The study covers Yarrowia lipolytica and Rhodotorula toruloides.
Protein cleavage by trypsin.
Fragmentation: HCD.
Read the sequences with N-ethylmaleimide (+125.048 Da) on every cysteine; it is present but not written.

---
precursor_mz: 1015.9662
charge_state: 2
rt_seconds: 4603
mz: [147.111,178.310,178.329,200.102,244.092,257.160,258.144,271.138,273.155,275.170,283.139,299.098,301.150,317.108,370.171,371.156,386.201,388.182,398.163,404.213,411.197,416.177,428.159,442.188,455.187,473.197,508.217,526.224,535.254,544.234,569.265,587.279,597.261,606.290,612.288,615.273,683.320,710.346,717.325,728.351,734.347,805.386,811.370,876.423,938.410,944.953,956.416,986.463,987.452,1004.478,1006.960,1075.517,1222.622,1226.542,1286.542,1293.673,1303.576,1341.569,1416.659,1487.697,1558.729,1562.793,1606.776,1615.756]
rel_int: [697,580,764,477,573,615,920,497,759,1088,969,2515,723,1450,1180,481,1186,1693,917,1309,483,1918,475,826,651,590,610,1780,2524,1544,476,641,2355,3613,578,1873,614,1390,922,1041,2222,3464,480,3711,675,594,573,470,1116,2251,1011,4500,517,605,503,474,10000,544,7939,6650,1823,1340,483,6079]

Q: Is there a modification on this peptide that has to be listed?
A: No modifications to list.

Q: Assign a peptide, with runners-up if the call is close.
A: DGSGVGAALCAQAAQAMEQK
Conf.: almost certain

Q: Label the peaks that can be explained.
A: 1303.576 y11, 1416.659 y12, 1487.697 y13, 1615.756 y15, 1075.517 y10, 876.423 y8, 606.290 y5, 805.386 y7, 535.254 y4, 299.098 b4-18, 597.261 b8-18, 1004.478 y9, 734.347 y6, 416.177 b5, 615.273 b8, 1558.729 y14, 526.224 b7-18, 388.182 a5, 544.234 b7, 317.108 b4, 710.346 b9-18, 404.213 y3, 386.201 y3-18, 987.452 y9-17, 275.170 y2, 728.351 b9, 1006.960 precursor-18^2, 717.325 y6-17, 258.144 y2-17, 398.163 b5-18, 301.150 internal-GSGV, 147.111 y1, 938.410 b10-18, 455.187 b6-18, 587.279 a8, 257.160 y2-18, 1226.542 b13, 473.197 b6, 956.416 b10, 1286.542 y11-17, 271.138 internal-AQA, 200.102 internal-AQ, 428.159 internal-CAQ, 986.463 y9-18